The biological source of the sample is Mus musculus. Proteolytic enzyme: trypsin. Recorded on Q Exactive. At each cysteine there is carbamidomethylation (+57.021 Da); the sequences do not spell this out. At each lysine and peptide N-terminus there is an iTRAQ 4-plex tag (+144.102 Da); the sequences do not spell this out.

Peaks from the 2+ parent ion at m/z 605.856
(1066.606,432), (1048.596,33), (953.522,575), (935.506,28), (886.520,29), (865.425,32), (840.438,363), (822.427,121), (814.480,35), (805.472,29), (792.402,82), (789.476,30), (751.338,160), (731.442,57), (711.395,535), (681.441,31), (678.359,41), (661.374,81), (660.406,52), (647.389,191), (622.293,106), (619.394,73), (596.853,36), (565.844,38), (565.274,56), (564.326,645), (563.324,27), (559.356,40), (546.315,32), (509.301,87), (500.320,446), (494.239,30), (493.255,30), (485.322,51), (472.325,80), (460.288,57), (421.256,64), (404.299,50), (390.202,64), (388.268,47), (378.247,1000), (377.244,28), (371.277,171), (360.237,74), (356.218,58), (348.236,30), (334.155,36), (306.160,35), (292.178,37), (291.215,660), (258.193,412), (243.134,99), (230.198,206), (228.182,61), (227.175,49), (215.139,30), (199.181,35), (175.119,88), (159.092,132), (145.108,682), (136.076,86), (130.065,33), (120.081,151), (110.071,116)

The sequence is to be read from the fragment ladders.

Precursor m/z = 605.856, charge = 2+, neutral mass = 1209.697 Da.

y ladder (C-terminus first), start = water + proton (19.018):
y1 291.215: +272.197 = K(+144.10)
y2 378.247: +87.032 = S
y3 564.326: +186.079 = W
y4 711.395: +147.069 = F
y5 840.438: +129.043 = E
y6 953.522: +113.084 = L/I
The gap from the last y ion to the whole peptide (MH+) is 257.18, which corresponds to L/I with the terminal +144.10

Start at 1.007 (a proton) and follow the b series from the N-terminus:
b1 258.193: +257.186 = L/I with the terminal +144.10
b2 371.277: +113.084 = L/I
b3 500.320: +129.043 = E
b4 647.389: +147.069 = F
MH+ less water exceeds the last b ion by 545.31, corresponding to an unresolved gap

The matched peptide is ILEFWSK, calculated mass 1209.700 Da. The steps do not tell L from I, so the letters chosen there are not shown by the ladders.

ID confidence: very strong, 99%
Explained peaks: 120.081: F immonium, 145.108: whole tag, 159.092: W immonium, 215.139: LE-CO internal, 230.198: a1+, 243.134: LE internal, 258.193: b1+, 291.215: y1+, 306.160: FW-CO internal, 334.155: FW internal, 360.237: y2-H2O+, 371.277: b2+, 378.247: y2+, 390.202: LEF internal, 472.325: a3+, 500.320: b3+, 546.315: y3-H2O+, 564.326: y3+, 596.853: prec-H2O++, 619.394: a4+, 647.389: b4+, 711.395: y4+, 822.427: y5-H2O+, 840.438: y5+, 935.506: y6-H2O+, 953.522: y6+